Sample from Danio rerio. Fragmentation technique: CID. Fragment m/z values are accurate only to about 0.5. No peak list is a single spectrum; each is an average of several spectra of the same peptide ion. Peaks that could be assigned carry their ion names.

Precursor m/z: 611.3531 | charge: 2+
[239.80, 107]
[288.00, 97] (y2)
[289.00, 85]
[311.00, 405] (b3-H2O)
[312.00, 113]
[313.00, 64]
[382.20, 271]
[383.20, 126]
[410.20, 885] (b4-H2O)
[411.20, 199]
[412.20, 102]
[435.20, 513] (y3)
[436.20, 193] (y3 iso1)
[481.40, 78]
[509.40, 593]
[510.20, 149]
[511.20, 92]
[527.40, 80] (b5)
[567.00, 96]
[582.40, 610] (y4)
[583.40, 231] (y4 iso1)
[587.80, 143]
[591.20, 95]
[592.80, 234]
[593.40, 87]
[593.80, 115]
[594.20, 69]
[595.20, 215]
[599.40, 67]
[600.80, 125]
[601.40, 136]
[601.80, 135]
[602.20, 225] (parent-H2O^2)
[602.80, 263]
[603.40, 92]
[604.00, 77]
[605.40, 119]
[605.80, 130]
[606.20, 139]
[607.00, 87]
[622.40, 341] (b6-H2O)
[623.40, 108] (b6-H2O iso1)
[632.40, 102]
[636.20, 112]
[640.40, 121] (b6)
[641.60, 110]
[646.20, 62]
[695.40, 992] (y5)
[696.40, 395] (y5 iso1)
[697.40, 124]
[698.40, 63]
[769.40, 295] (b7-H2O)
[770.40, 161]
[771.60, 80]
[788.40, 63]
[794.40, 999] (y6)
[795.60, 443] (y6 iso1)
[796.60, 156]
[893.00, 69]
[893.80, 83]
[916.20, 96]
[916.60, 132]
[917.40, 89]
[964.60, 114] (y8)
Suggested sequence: EQAVVLFFLR [very strong, 99%]
Modified residues: none; Calculated monoisotopic mass: 1220.6917 Da; Bond coverage: 6 of 9; Organism: Danio rerio; Order taken from the database: E1-Q2, A3-V4, L9-R10